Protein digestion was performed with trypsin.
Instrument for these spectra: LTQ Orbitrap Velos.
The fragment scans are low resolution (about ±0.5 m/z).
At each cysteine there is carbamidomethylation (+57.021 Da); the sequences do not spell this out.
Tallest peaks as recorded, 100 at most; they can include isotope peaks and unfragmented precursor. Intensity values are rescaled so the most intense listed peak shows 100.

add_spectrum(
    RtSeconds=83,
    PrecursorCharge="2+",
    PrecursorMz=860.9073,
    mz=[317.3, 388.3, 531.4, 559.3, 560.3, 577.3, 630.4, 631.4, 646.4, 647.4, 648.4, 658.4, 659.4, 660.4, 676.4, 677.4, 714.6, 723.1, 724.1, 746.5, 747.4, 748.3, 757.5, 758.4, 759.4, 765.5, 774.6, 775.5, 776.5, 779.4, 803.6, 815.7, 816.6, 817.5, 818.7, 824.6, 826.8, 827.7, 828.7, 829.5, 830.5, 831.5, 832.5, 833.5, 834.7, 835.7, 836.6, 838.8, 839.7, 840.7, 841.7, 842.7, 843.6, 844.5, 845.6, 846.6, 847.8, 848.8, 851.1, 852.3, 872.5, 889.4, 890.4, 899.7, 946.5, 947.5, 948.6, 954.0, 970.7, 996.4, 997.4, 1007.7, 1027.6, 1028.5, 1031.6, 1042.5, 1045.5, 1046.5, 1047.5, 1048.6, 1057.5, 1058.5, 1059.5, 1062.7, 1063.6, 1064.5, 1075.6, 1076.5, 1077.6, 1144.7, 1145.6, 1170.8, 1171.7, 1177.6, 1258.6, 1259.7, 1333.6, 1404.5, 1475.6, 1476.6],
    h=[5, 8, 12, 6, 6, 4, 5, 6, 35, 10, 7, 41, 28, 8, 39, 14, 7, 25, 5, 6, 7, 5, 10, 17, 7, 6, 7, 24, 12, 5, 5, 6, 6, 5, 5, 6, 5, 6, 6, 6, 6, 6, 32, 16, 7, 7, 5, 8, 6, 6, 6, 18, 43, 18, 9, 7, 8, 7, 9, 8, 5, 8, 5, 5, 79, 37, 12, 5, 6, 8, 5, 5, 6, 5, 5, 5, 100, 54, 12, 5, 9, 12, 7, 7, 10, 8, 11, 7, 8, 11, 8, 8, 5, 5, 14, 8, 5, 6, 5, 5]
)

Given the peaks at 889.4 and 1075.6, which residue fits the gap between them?
Gap of 186.2 observed, consistent with residue mass 186.1 for tryptophan (W).

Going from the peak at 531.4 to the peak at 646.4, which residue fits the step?
Gap: 115.0 | Match: aspartate (D) | Residue mass: 115.0

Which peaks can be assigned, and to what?
317.3 is y3, 388.3 is y4, 531.4 is y5, 559.3 is b4-H2O, 577.3 is b4, 646.4 is y6, 647.4 is y6 M+1, 658.4 is b5-H2O, 676.4 is b5, 677.4 is b5 M+1, 723.1 is y12^2+, 747.4 is a6, 757.5 is b6-H2O, 758.4 is b6-NH3, 759.4 is b6-NH3 M+1, 775.5 is b6, 776.5 is b6 M+1, 832.5 is y7, 833.5 is y7 M+1, 872.5 is b7-NH3, 889.4 is b7, 890.4 is b7 M+1, 946.5 is y8, 947.5 is y8 M+1, 1027.6 is y9-H2O, 1045.5 is y9, 1046.5 is y9 M+1, 1057.5 is b8-H2O, 1058.5 is b8-NH3, 1059.5 is b8-NH3 M+1, 1075.6 is b8, 1076.5 is b8 M+1, 1144.7 is y10, 1145.6 is y10 M+1, 1258.6 is y11, 1259.7 is y11 M+1, 1333.6 is b10, 1475.6 is b12, 1476.6 is b12 M+1

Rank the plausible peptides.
{"EFWNVVNWDE(me)AAAR": 0.85}

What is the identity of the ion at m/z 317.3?
m/z 317.3, ion y3, the last 3 residues (AAR), charge 1+.

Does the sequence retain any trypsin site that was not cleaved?
There are none.

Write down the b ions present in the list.
b4, b5, b6, b7, b8, b10 and b12.

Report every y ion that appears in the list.
y3, y4, y5, y6, y7, y8, y9, y10, y11 and y12.